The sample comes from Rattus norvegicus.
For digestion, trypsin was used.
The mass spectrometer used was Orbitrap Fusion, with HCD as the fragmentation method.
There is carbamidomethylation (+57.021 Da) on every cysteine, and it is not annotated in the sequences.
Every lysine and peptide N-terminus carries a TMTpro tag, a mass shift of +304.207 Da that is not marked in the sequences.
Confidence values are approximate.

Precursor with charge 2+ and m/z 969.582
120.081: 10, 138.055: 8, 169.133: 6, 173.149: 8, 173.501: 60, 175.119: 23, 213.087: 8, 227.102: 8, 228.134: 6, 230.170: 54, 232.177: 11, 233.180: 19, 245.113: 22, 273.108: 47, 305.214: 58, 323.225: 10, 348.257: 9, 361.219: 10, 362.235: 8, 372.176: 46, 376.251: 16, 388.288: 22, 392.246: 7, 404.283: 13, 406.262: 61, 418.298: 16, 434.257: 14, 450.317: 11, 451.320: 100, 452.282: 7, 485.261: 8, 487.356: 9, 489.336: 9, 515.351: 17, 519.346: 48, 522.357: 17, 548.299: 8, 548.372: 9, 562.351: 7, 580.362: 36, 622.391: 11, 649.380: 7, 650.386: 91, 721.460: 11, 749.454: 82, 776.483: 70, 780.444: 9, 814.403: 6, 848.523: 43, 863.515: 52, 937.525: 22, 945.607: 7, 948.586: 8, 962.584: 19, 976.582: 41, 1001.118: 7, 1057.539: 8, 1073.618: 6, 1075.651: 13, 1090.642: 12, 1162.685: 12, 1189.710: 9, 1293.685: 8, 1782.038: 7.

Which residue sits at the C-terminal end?
That is lysine (K).

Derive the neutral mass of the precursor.
Multiplying (m/z − 1.00728) by 2 gives a neutral mass of 1937.149 Da.

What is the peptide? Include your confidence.
  TLMVVQVSPVEK: very strong, 99%

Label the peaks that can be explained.
y1+ +K 451.320, y2+ +E 580.362, y4+ +PV 776.483, y5+ +S 863.515, y6+ +V 962.584, y7+ +Q 1090.642, y8+ +V 1189.710, b1+ +T 406.262, b2+ +L 519.346, b3+ +M 650.386, b4+ +V 749.454, b5+ +V 848.523, b6+ +Q 976.582, b7+ +V 1075.651, b8+ +S 1162.685, y2-H2O+ 562.351, y7-NH3+ 1073.618, a3+ 622.391, a4+ 721.460, a6+ 948.586, internal-VQ 228.134, whole tag 305.214

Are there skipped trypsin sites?
It has none.

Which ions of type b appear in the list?
b1, b2, b3, b4, b5, b6, b7 and b8.